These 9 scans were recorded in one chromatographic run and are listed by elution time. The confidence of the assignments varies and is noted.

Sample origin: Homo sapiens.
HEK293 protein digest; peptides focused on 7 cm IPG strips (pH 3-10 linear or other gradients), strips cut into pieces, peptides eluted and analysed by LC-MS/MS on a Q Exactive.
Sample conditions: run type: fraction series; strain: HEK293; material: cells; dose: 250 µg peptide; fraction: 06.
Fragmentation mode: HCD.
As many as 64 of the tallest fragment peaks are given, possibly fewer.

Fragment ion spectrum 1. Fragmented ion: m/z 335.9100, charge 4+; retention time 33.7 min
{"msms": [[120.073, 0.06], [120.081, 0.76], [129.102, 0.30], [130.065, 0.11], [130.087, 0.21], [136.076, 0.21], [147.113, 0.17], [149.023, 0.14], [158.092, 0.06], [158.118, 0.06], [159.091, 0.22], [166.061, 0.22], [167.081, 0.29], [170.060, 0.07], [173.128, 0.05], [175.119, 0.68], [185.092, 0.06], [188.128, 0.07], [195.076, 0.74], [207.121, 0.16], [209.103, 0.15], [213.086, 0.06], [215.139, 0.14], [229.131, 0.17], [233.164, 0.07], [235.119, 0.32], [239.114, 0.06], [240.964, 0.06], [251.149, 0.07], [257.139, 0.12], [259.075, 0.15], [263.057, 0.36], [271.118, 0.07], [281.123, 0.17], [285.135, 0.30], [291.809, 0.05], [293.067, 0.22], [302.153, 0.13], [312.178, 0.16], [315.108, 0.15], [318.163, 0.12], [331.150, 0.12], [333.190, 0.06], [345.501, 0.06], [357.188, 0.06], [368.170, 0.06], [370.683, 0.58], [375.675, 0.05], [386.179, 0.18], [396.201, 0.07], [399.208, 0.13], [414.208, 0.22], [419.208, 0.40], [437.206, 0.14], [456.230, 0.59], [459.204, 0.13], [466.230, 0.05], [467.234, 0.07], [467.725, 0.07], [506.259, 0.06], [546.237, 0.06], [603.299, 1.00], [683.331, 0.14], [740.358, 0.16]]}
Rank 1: LEM(ox)NPHFGSHR, probability 99%
Calculated mass: 1339.6092 Da
Explained intensity: 45%
Cleavages seen: 7 of 10
Taxon: Homo sapiens
Neutral mass: 1339.611 Da
Order not shown by the fragments: L1-N4
Fragment annotation: y5 603.299, immonium F 120.081, y1 175.119, y4 456.230, y6++ 370.683, y7++ 419.208, int PH 235.119, int HF 285.135, y2 312.178, y6 740.358, a2 215.139, y5++ 302.153, y3 399.208, int HF-CO 257.139, y1-NH3 158.092

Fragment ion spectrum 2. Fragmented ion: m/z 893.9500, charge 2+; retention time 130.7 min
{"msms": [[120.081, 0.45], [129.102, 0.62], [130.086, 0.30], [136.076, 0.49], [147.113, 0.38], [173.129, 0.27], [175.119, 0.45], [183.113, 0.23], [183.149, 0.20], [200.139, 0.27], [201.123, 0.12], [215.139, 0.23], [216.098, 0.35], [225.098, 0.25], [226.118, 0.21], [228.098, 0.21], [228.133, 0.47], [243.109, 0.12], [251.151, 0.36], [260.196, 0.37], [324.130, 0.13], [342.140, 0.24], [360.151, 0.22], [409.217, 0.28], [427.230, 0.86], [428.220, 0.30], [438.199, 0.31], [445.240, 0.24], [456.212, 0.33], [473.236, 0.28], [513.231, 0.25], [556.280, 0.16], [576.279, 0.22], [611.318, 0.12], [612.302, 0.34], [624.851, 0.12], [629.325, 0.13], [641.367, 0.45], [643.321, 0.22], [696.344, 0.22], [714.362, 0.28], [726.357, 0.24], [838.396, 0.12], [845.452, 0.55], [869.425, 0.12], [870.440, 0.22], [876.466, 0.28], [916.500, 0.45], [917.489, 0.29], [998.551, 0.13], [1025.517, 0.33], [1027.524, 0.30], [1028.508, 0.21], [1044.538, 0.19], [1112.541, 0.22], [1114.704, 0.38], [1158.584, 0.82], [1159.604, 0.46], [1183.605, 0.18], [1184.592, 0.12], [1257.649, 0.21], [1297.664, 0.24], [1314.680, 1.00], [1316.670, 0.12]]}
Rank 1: GSTNLGVNQAGFTLHSAI, probability 90%
Calculated mass: 1785.9010 Da
Explained intensity: 51%
Cleavages seen: 8 of 17
Taxon: Homo sapiens
Neutral mass: 1785.885 Da
Order not shown by the fragments: G1-N4, Q9-A10, G11-F12, T13-L14, H15-I18
Fragment annotation: y13 1314.680, y4 427.230, y11 1158.584, y8 845.452, int NL 228.133, y6 641.367, immonium F 120.081, int LH 251.151, int TN 216.098, b7-NH3 612.302, b5-NH3 456.212, y10-NH3 1027.524, y4-H2O 409.217, b5 473.236, int NL-CO 200.139, int HS 225.098, b6-NH3 513.231, b4-H2O 342.140, y13-NH3 1297.664, a5 445.240, int TL 215.139, b4 360.151, b3-H2O 228.098, y12 1257.649, y10 1044.538, b7 629.325, int NQ 243.109, b7-H2O 611.318

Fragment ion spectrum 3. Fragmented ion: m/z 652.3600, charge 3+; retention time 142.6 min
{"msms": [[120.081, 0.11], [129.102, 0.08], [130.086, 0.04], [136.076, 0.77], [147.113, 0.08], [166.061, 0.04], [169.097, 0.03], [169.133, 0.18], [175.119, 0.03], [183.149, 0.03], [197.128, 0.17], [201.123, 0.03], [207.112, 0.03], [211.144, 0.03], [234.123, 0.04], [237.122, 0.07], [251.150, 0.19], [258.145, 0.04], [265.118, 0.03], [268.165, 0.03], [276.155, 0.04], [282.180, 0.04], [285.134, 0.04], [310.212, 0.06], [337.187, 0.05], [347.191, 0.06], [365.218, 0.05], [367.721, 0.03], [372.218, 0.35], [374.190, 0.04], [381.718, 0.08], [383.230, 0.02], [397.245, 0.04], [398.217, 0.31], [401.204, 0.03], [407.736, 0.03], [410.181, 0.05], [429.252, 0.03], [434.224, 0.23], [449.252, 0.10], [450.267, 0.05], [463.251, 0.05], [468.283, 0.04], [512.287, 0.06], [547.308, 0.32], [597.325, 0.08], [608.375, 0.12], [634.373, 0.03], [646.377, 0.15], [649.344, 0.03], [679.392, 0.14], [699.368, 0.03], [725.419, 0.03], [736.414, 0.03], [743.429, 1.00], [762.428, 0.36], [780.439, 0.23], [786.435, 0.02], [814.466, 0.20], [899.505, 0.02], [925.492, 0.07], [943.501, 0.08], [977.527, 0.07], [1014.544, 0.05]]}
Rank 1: (ac)-RIHFPLATYAPVISAEK, probability 99%
Calculated mass: 1954.0676 Da
Explained intensity: 73%
Cleavages seen: 9 of 16
Neutral mass: 1954.058 Da
Order not shown by the fragments: R1-T8
Fragment annotation: y7 743.429, immonium Y 136.076, y7++ 372.218, y5 547.308, int IHF 398.217, y4 434.224, y8 814.466, int IH 251.150, int PV-CO 169.133, int PV 197.128, y6 646.377, immonium F 120.081, y1-H2O 129.102, int PVISAE 597.325, y1 147.113, int TY-CO 237.122, y9 977.527, int PVI 310.212, y3 347.191, int PVIS 397.245, y1-NH3 130.086, y2 276.155, int HF 285.134, int PLA 282.180, int PVISA 468.283, y2-H2O 258.145, int TY 265.118, int PL-CO 183.149, int AP 169.097, int PL 211.144, y8++ 407.736, int APV 268.165, int ISAE 401.204, int IS 201.123, y7-H2O 725.419, int FPLA 429.252, int PLAT 383.230

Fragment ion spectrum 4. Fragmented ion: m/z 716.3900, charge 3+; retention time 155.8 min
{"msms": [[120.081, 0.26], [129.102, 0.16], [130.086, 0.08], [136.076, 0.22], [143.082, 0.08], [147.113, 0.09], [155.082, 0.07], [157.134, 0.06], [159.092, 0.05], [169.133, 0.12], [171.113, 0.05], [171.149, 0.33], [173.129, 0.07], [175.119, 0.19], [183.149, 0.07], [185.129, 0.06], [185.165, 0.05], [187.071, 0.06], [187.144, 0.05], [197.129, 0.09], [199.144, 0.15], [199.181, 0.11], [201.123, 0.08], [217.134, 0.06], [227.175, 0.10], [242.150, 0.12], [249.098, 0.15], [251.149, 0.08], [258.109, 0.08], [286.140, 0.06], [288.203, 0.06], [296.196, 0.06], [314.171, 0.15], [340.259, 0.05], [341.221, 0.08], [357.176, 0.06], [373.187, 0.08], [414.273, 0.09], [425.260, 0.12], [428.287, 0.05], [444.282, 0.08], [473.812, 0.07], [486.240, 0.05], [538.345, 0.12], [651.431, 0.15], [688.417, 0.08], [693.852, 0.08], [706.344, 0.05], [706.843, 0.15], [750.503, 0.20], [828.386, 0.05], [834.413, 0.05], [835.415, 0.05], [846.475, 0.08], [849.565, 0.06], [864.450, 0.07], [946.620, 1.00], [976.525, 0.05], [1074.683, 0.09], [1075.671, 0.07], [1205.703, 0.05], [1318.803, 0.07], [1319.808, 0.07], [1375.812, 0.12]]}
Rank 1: VVDAANSN(deam)GPFQPVVLLHIR, probability 80%; VVDAAN(deam)SNGPFQPVVLLHIR, probability 20%
Taxon: Homo sapiens
Neutral mass: 2146.148 Da
Fragment annotation, assuming the first: y8 946.620, a2 171.149, immonium F 120.081, y6 750.503, y1 175.119, y5 651.431, b3 314.171, b2 199.144, y3 425.260, y4 538.345, y12 1375.812, int PV-CO 169.133, int LL-CO 199.181, int LL 227.175, y9 1074.683, int PV 197.129, y15++ 846.475, int LH 251.149, y12++ 688.417, int PFQ 373.187, int DAA 258.109, int AA 143.082, y8++ 473.812, y11 isotope 1319.808, int GP 155.082, y11 1318.803, int VDA 286.140, int PVV 296.196, y7 849.565, y2 288.203, int DA 187.071, int VDAA 357.176

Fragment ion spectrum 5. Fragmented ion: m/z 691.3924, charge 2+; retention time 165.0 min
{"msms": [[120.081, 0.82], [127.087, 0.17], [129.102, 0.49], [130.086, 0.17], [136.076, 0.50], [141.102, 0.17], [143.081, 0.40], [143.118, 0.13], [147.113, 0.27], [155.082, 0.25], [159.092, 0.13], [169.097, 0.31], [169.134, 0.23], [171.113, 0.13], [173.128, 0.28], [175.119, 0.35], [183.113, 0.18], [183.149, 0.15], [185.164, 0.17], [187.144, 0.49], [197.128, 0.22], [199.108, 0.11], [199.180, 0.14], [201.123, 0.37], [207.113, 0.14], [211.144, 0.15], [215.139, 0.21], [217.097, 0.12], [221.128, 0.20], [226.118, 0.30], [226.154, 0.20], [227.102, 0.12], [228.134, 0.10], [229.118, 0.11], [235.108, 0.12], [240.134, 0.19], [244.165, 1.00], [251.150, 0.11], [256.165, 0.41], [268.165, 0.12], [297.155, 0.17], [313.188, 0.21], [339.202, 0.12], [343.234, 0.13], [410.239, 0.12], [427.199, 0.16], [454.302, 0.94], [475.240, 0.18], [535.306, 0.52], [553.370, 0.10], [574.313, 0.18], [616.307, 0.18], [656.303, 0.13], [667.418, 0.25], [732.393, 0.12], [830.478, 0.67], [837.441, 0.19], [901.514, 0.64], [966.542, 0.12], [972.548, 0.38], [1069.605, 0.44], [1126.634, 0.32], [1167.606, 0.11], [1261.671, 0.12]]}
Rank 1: (carb)-VLGPAAYNVPLPK, probability 99%
Calculated mass: 1380.7765 Da
Explained intensity: 67%
Cleavages seen: 11 of 12
Taxon: Homo sapiens
Neutral mass: 1380.770 Da
Order not shown by the fragments: P10-L11
Fragment annotation: y2 244.165, y4 454.302, y7 830.478, y8 901.514, y10++ 535.306, immonium Y 136.076, y1-H2O 129.102, y10 1069.605, b2 256.165, b1 143.081, y9 972.548, y11 1126.634, int PA 169.097, int GPA 226.118, y1 147.113, int GP 155.082, y6 667.418, int VP-CO 169.134, int VP 197.128, b3 313.188, y2-H2O 226.154, int PAA 240.134, int PAAYNV 616.307, int GP-CO 127.087, int PA-CO 141.102, int GPAA 297.155, y1-NH3 130.086, int PL 211.144, int PL-CO 183.149, int AY-CO 207.113, int LG-CO 143.118, int LG 171.113, int LGPA 339.202, int AY 235.108, b4 410.239, int LGP 268.165, y5 553.370

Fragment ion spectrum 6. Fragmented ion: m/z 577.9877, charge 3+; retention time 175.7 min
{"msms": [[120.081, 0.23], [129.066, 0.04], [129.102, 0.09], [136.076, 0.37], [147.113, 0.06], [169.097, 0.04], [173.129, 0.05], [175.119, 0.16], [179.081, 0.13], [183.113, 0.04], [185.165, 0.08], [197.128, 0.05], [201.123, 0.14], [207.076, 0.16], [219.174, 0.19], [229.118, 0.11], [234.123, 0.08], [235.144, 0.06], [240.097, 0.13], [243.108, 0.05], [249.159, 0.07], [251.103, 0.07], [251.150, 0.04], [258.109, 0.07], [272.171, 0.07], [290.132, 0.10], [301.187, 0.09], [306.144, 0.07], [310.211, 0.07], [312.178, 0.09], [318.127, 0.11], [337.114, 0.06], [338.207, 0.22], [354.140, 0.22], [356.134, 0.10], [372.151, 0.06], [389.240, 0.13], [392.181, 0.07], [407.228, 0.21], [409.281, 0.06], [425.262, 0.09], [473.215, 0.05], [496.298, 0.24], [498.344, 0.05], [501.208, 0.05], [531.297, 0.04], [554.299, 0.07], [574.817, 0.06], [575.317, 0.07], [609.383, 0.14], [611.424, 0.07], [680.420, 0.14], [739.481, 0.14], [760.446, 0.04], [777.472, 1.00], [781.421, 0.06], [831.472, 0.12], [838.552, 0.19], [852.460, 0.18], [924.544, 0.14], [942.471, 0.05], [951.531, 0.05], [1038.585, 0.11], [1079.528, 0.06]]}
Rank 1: (pyro)-QLLVEQNFPAIAIHR, probability 99%
Calculated mass: 1730.9468 Da
Explained intensity: 43%
Cleavages seen: 10 of 14
Neutral mass: 1730.941 Da
Order not shown by the fragments: Q1-L3, V4-Q6
Fragment annotation: y7 777.472, y4 496.298, immonium F 120.081, int EQN-H2O 354.140, b3 338.207, y1 175.119, y5 609.383, y6 680.420, y8 924.544, y7++ 389.240, y9 1038.585, y2 312.178, y3 425.262, y10-NH3++ 575.317, a3 310.211, int EQN 372.151, a2 197.128, y7-NH3 760.446

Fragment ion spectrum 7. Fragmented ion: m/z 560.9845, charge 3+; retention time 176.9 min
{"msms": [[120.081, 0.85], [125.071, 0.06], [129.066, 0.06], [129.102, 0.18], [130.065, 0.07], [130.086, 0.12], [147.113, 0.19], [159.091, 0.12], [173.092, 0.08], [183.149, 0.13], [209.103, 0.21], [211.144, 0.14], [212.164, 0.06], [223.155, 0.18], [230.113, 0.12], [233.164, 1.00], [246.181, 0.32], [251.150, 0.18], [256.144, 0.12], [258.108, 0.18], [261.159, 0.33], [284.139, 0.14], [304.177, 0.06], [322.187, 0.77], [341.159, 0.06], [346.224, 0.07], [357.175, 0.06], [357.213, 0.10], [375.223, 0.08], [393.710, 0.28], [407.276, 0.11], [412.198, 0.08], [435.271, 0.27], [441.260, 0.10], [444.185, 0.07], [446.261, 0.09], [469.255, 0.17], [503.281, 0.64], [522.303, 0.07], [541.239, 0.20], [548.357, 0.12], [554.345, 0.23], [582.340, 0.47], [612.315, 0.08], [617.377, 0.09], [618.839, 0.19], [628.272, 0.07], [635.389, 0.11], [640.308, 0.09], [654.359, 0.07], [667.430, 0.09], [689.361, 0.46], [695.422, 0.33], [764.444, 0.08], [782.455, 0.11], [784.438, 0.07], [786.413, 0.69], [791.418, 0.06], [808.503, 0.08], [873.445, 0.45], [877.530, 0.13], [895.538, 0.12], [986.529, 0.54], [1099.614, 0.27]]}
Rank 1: LFLAHILSPWGAEVK, probability 99%
Calculated mass: 1679.9399 Da
Explained intensity: 86%
Cleavages seen: 14 of 14
Taxon: Homo sapiens
Neutral mass: 1679.932 Da
Order not shown by the fragments: none
Fragment annotation: a2 233.164, immonium F 120.081, int LAH 322.187, y7 786.413, y5 503.281, y9 986.529, b5 582.340, y6 689.361, y8 873.445, b2 261.159, b6 695.422, y2 246.181, y7++ 393.710, int LAHI 435.271, y10 1099.614, a5 554.345, int AH 209.103, int PWGAE 541.239, y11++ 618.839, y1 147.113, int HI-CO 223.155, int GAE 258.108, int HI 251.150, y1-H2O 129.102, int FLAH 469.255, int PW 284.139, b8-H2O 877.530, b8 895.538, y1-NH3 130.086, int PW-CO 256.144, immonium W 159.091, y3-H2O 357.213, y4 446.261, a6 667.430, int PWGAEV 640.308, b7 808.503, int PWGA 412.198, y3 375.223, y14++ 784.438, int WGAE 444.185, y12++ 654.359, int GA 129.066, int PWG 341.159, int GAEV 357.175

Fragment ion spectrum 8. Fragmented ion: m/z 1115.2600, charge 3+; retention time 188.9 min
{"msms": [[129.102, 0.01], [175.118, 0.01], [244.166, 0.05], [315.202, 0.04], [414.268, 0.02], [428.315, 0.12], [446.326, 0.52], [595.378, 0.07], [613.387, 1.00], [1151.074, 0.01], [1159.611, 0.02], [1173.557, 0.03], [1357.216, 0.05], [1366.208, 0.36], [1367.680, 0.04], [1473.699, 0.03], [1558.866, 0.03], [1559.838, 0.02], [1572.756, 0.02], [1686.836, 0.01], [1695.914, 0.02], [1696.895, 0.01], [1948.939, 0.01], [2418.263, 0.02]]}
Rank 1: AQTLAKETFASTASQLHSNVVNYVQQIVAPK, probability 60%
Neutral mass: 3342.758 Da
Fragment annotation: y25++ 1366.208, y2 244.166, y3 315.202, y14 1558.866, y4 414.268, y15 1695.914, y1-H2O 129.102

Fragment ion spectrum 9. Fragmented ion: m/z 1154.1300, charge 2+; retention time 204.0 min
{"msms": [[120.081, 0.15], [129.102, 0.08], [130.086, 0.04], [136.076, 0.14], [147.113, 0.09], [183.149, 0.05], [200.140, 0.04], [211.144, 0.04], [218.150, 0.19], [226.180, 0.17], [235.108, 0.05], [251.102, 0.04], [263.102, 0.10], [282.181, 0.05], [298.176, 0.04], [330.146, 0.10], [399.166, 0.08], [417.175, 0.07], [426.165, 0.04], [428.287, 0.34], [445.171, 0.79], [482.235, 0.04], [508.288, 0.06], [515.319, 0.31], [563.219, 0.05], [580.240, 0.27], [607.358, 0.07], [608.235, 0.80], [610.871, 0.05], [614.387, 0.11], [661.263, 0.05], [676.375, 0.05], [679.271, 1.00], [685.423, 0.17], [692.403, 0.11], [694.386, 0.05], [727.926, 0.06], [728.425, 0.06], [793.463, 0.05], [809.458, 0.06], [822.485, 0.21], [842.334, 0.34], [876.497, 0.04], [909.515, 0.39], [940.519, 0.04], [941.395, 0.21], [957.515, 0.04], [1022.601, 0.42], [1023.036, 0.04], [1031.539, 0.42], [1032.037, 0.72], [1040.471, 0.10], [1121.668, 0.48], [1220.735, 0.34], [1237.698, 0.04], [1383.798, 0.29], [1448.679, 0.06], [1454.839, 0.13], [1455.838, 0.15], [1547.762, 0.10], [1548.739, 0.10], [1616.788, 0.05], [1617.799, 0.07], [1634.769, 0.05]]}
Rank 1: VKQAFDYAYVVLSHAVSPIAK with an M+1 precursor, probability 90%
Calculated mass: 2305.2471 Da
Explained intensity: 54%
Cleavages seen: 14 of 20
Taxon: Homo sapiens
Neutral mass: 2306.245 Da (M+1 peak)
Order not shown by the fragments: V1-D6, P18-I19
Fragment annotation: y19-NH3++ isotope 1032.037, y11 1121.668, y10 1022.601, y19-NH3++ 1031.539, y9 909.515, y12 1220.735, y4 428.287, y5 515.319, y13 1383.798, y8 822.485, y2 218.150, y7 685.423, y14 isotope 1455.838, immonium F 120.081, immonium Y 136.076, y14 1454.839, y6 614.387, y13++ 692.403, int FD 263.102, y1 147.113, y1-H2O 129.102, y15++ 809.458, y14++ isotope 728.425, y14++ 727.926, int PIA 282.181, y12++ 610.871, int YA 235.108, y1-NH3 130.086, b2-NH3 211.144, y2-H2O 200.140, int FDY 426.165, int SPI 298.176